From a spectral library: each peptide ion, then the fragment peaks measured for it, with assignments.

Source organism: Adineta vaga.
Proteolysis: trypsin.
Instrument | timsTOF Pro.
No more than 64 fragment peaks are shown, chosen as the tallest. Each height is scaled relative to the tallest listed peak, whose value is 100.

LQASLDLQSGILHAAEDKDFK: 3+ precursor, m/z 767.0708
- 225.126  5 <b2-NH3>
- 242.150  26 <b2>
- 294.182  12 <y2>
- 313.187  13 <b3>
- 365.180  3
- 382.208  7 <b4-H2O>
- 383.202  4
- 387.189  6 <int. ASLD>
- 400.221  7 <b4>
- 409.210  8 <y3>
- 428.743  3
- 429.241  6
- 472.280  3
- 485.309  5 <a5>
- 495.292  5 <b5-H2O>
- 498.222  8
- 513.305  4 <b5>
- 530.756  5 <y9++>
- 537.303  14 <y4>
- 587.299  4 <y10++>
- 600.320  5
- 609.328  5
- 614.316  4
- 628.331  11 <b6>
- 652.327  8 <y5>
- 657.360  3
- 665.868  3
- 672.350  5 <y12++>
- 693.347  4
- 715.870  13 <y13++>
- 723.372  15
- 729.376  12 <y20+++>
- 741.410  3 <b7>
- 755.390  5
- 755.724  11
- 761.400  14 <parent-NH3+++>
- 770.892  3 <y14-H2O++>
- 771.386  8 <y14-NH3++>
- 779.898  13 <y14++>
- 780.397  16 <y14++ isotope>
- 781.387  14
- 806.433  11
- 836.440  21 <y15++>
- 852.411  12 <y7>
- 856.465  20
- 882.945  3
- 893.952  37 <y16++>
- 923.445  14 <y8>
- 950.496  21 <y17++>
- 956.475  5
- 965.479  4
- 969.549  4
- 985.511  6
- 994.011  37 <y18++>
- 1003.515  4 <b19++>
- 1020.519  8 <y19-H2O++>
- 1021.024  13 <y19-NH3++>
- 1029.531  100 <y19++>
- 1060.506  15 <y9>
- 1085.045  9 <y20-NH3++>
- 1085.546  16 <y20-NH3++ isotope>
- 1094.056  7
- 1135.614  4
- 1173.591  7 <y10>
Estimated confidence: high, 99%

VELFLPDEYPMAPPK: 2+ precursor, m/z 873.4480
- 229.118  13 <b2>
- 233.165  4 <int. LF-CO>
- 243.134  3 <int. EL>
- 245.173  2
- 261.162  10 <int. LF>
- 298.213  4
- 341.219  23 <y3>
- 342.203  45 <b3>
- 358.209  14
- 360.227  3
- 372.192  6 <int. ELF-H2O>
- 374.244  3 <int. LFL>
- 376.185  4
- 390.204  20 <int. ELF>
- 397.283  6
- 410.268  5
- 412.257  4 <y4>
- 418.199  3
- 444.250  3
- 455.292  6
- 457.281  2
- 461.276  21 <a4>
- 471.259  3 <b4-H2O>
- 473.314  5
- 475.293  6
- 477.200  2
- 486.283  2
- 489.254  2
- 489.272  51 <b4>
- 496.350  2
- 503.287  17 <int. ELFL>
- 505.196  7 <int. PDEY>
- 505.286  5
- 506.282  2
- 531.205  2
- 557.331  6
- 572.770  23 <y10++>
- 574.360  22 <a5>
- 595.252  4
- 602.355  21 <b5>
- 611.381  3
- 618.281  3
- 629.315  8 <y11++>
- 640.350  24 <y6>
- 733.291  5 <int. PDEYPM>
- 747.332  2
- 776.327  8
- 803.409  13 <y7>
- 804.323  29
- 875.418  3
- 897.415  5
- 902.388  2
- 917.409  4
- 932.451  7 <y8>
- 1025.461  4
- 1026.471  6
- 1047.487  6 <y9>
- 1106.540  4 <b9>
- 1144.532  100 <y10>
- 1146.498  2
- 1253.579  9
- 1257.619  16 <y11>
- 1404.692  5 <y12>
- 1451.726  2
Estimated confidence: high, 99%

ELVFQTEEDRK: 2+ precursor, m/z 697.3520
- 225.122  9 <b2-H2O>
- 243.136  26 <b2>
- 259.106  9
- 276.135  12 <int. FQ>
- 310.183  6
- 324.191  6 <b3-H2O>
- 342.203  22 <b3>
- 418.245  10 <y3>
- 445.710  9
- 453.221  13 <y7++>
- 489.272  13 <b4>
- 514.245  6
- 518.754  6
- 521.200  11
- 526.750  20 <y8++>
- 526.765  20
- 527.256  31
- 547.281  18 <y4>
- 565.210  6
- 567.776  8 <y9-NH3++>
- 575.270  6
- 576.284  35 <y9++>
- 576.791  35 <y9++ isotope>
- 582.780  13
- 583.282  17
- 590.295  11
- 607.286  5
- 632.833  9 <y10++>
- 633.331  14 <y10++ isotope>
- 634.274  6
- 641.798  7
- 646.291  8
- 650.281  6
- 660.390  11
- 672.288  9
- 676.324  39 <y5>
- 680.790  9
- 680.813  6
- 688.346  47 <parent-H2O++>
- 688.849  53 <parent-NH3++>
- 689.360  8
- 690.296  7
- 699.374  12
- 756.340  10
- 760.397  23
- 777.335  6
- 777.375  99 <y6>
- 825.287  12
- 853.394  23
- 873.478  6
- 887.424  11 <y7-H2O>
- 888.406  19 <y7-NH3>
- 888.441  6
- 905.433  74 <y7>
- 906.399  6
- 924.399  9
- 1010.473  6
- 1034.497  6 <y8-H2O>
- 1035.485  15 <y8-NH3>
- 1036.470  7
- 1052.499  100 <y8>
- 1105.557  6
- 1151.567  27 <y9>
- 1165.570  11
Estimated confidence: high, 99%

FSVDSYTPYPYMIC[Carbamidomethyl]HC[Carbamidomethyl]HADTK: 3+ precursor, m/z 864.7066
- 316.168  26 <b3-H2O>
- 449.204  35 <b4>
- 513.260  7
- 518.226  18 <b5-H2O>
- 530.226  8
- 536.237  16 <b5>
- 552.230  12
- 567.246  8
- 632.976  7
- 637.273  8
- 663.282  15
- 671.311  11
- 681.285  10 <b6-H2O>
- 682.294  10
- 699.300  22 <b6>
- 758.320  10 <y12-NH3++>
- 764.323  15
- 766.828  20 <y12++>
- 767.328  23 <y12++ isotope>
- 782.331  11 <b7-H2O>
- 783.340  29
- 786.678  7 <y19+++>
- 787.339  12
- 800.342  18 <b7>
- 815.599  8
- 823.828  12
- 858.405  8
- 858.707  8 <parent-H2O+++>
- 859.371  25
- 860.942  7
- 867.720  9
- 876.047  8
- 891.872  7
- 896.885  58 <y14++>
- 897.386  100 <y14++ isotope>
- 904.755  19
- 905.076  34
- 905.744  30
- 947.393  13
- 947.413  36 <y15++>
- 947.911  62 <y15++ isotope>
- 948.398  28
- 979.960  7
- 1019.432  8
- 1028.939  38 <y16++>
- 1029.438  54 <y16++ isotope>
- 1031.961  10
- 1031.976  7
- 1032.468  30
- 1063.464  7 <y17-H2O++>
- 1072.459  51 <y17++>
- 1096.493  9
- 1122.475  16
- 1129.970  52 <y18++>
- 1153.514  10
- 1154.018  18
- 1157.519  7 <b10>
- 1173.977  13
- 1179.509  14 <y19++>
- 1180.506  26
- 1223.024  10 <y20++>
- 1223.998  8
- 1224.029  10
- 1235.548  8
Estimated confidence: high, 99%

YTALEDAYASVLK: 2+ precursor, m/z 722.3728
- 200.138  6
- 237.123  15 <a2>
- 247.106  31 <b2-H2O>
- 265.118  9 <b2>
- 318.145  42 <b3-H2O>
- 329.138  7
- 336.159  29 <b3>
- 358.171  5
- 372.159  5
- 402.168  6
- 421.245  11 <a4>
- 446.302  19 <y4>
- 449.239  9 <b4>
- 500.331  5
- 507.244  7
- 517.336  41 <y5>
- 530.246  8
- 546.293  7 <y10-NH3++>
- 550.215  8
- 550.289  9 <a5>
- 555.301  12
- 560.272  5 <b5-H2O>
- 576.810  5
- 578.281  15 <b5>
- 590.312  5 <y11++>
- 593.745  5
- 602.321  5
- 614.794  5
- 637.836  7
- 640.848  7 <y12++>
- 641.340  7
- 645.825  5
- 648.271  5
- 658.306  5
- 680.395  33 <y6>
- 682.831  5
- 691.288  5
- 691.366  6
- 693.312  8 <b6>
- 713.372  8 <parent-H2O++>
- 713.863  5 <parent-NH3++>
- 714.376  11
- 732.330  5
- 733.392  7
- 747.336  5
- 751.434  36 <y7>
- 759.351  6
- 810.888  5
- 825.405  5
- 831.386  6
- 845.406  5
- 848.456  6 <y8-H2O>
- 866.439  5
- 866.464  65 <y8>
- 920.958  7
- 922.486  6
- 978.492  8 <y9-NH3>
- 995.505  100 <y9>
- 1108.591  53 <y10>
- 1179.624  55 <y11>
- 1180.631  59 <y11 isotope>
- 1198.526  5
- 1217.588  10
- 1280.677  11 <y12>
Estimated confidence: high, 99%

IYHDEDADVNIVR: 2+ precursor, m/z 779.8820
- 249.159  2 <a2>
- 253.093  3 <int. HD>
- 274.189  2 <y2>
- 301.132  3 <int. YH>
- 370.226  1
- 382.140  2
- 396.207  2 <b3-H2O>
- 414.215  19 <b3>
- 416.159  3 <int. YHD>
- 497.166  3 <int. HDED>
- 501.315  3 <y4>
- 529.241  12 <b4>
- 545.196  2 <int. YHDE>
- 600.384  13 <y5>
- 630.290  1 <a5>
- 632.803  5 <y11-H2O++>
- 633.296  3 <y11-NH3++>
- 641.806  100 <y11++>
- 641.839  1
- 646.799  1
- 658.283  8 <b5>
- 660.228  2
- 666.340  3
- 683.227  3
- 705.824  2
- 714.828  1 <y12-NH3++>
- 715.413  8 <y6>
- 723.339  26 <y12++>
- 728.332  2
- 755.303  1 <b6-H2O>
- 762.354  2
- 762.862  2
- 770.873  9 <parent-H2O++>
- 773.312  5 <b6>
- 786.450  13 <y7>
- 844.349  5 <b7>
- 846.296  1
- 896.337  1
- 901.475  10 <y8>
- 959.375  6 <b8>
- 1013.503  1
- 1030.513  15 <y9>
- 1058.442  1 <b9>
- 1128.522  1 <y10-NH3>
- 1145.498  1
- 1145.545  23 <y10>
- 1172.487  2 <b10>
- 1282.598  5 <y11>
- 1285.570  1 <b11>
Estimated confidence: high, 99%